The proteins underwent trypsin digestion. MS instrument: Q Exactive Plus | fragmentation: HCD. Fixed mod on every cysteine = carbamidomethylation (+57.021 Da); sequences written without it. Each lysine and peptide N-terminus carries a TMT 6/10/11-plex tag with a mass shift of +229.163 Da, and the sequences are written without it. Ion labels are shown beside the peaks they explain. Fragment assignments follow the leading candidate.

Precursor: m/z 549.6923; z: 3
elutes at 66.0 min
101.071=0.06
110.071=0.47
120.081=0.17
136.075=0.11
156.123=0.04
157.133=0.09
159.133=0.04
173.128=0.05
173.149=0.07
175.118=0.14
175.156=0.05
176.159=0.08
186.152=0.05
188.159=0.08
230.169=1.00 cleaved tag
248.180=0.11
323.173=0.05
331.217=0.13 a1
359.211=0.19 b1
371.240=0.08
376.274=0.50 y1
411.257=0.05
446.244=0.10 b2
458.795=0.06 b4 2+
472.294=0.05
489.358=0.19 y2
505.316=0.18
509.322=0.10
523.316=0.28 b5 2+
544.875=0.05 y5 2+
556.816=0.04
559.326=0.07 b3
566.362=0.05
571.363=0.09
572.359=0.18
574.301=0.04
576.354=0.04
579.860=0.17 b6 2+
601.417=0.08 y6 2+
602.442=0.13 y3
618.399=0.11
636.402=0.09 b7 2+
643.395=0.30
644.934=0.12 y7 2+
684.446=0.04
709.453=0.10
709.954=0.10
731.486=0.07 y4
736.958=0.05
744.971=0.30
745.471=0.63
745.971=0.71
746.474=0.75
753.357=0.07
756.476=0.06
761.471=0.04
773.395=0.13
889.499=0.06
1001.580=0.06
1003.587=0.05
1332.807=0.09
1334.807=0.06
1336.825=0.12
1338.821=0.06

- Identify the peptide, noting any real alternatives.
  ESLKELIK (firm)

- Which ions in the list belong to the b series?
  b1, b2, b3, b4, b5, b6 and b7.

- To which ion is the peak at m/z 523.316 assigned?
  m/z 523.316 is labelled b5 2+, which refers to the first 5 residues (ESLKE), charge 2+.

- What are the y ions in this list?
  y1, y2, y3, y4, y5, y6 and y7.

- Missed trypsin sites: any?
  Yes; the enzyme missed 1, after K4.